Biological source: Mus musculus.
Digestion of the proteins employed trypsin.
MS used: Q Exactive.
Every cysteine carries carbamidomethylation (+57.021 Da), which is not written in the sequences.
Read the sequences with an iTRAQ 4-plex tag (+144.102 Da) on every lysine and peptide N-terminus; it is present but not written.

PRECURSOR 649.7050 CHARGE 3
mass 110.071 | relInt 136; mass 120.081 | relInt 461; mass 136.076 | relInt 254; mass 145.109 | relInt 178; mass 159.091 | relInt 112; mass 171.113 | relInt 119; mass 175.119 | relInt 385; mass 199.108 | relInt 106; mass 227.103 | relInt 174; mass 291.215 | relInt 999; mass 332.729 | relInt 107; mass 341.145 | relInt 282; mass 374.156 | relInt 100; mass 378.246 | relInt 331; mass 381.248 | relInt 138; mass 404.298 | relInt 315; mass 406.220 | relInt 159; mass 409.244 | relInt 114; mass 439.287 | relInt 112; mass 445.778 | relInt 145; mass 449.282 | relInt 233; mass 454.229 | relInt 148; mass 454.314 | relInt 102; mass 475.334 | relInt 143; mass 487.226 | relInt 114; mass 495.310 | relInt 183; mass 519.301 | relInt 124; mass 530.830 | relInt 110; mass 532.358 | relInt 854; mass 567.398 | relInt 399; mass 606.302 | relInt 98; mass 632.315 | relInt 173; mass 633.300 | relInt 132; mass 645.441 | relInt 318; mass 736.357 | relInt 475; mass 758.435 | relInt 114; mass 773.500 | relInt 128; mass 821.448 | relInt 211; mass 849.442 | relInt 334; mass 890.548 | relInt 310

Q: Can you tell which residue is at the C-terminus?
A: K = lysine.

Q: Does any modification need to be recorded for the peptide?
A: The answer is no.

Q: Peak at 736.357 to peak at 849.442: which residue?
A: The gap equals 113.085 and corresponds to leucine or isoleucine (L/I), which has a residue mass of 113.084.

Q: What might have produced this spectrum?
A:
1) GFGLCGIPENLIGALK | secure, 99%

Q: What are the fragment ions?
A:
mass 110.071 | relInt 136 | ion unassigned; mass 120.081 | relInt 461 | ion Imm-F; mass 136.076 | relInt 254 | ion unassigned; mass 145.109 | relInt 178 | ion whole tag; mass 159.091 | relInt 112 | ion unassigned; mass 171.113 | relInt 119 | ion int. GL; mass 175.119 | relInt 385 | ion unassigned; mass 199.108 | relInt 106 | ion int. PE-CO; mass 227.103 | relInt 174 | ion int. PE; mass 291.215 | relInt 999 | ion y1; mass 332.729 | relInt 107 | ion unassigned; mass 341.145 | relInt 282 | ion int. PEN; mass 374.156 | relInt 100 | ion unassigned; mass 378.246 | relInt 331 | ion unassigned; mass 381.248 | relInt 138 | ion unassigned; mass 404.298 | relInt 315 | ion y2; mass 406.220 | relInt 159 | ion b3; mass 409.244 | relInt 114 | ion unassigned; mass 439.287 | relInt 112 | ion unassigned; mass 445.778 | relInt 145 | ion unassigned; mass 449.282 | relInt 233 | ion unassigned; mass 454.229 | relInt 148 | ion int. IPEN; mass 454.314 | relInt 102 | ion unassigned; mass 475.334 | relInt 143 | ion y3; mass 487.226 | relInt 114 | ion unassigned; mass 495.310 | relInt 183 | ion unassigned; mass 519.301 | relInt 124 | ion b4; mass 530.830 | relInt 110 | ion unassigned; mass 532.358 | relInt 854 | ion y4; mass 567.398 | relInt 399 | ion unassigned; mass 606.302 | relInt 98 | ion unassigned; mass 632.315 | relInt 173 | ion unassigned; mass 633.300 | relInt 132 | ion unassigned; mass 645.441 | relInt 318 | ion y5; mass 736.357 | relInt 475 | ion b6; mass 758.435 | relInt 114 | ion unassigned; mass 773.500 | relInt 128 | ion unassigned; mass 821.448 | relInt 211 | ion a7; mass 849.442 | relInt 334 | ion b7; mass 890.548 | relInt 310 | ion unassigned

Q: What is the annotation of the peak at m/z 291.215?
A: The peak at m/z 291.215 is assigned to y1, which represents the last residue (K), charge 1+.

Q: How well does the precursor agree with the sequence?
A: With a calculated m/z of 649.7040, the error comes to +1.5 ppm.

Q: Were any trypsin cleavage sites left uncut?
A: No missed sites.

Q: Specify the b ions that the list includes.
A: b3, b4, b6 and b7.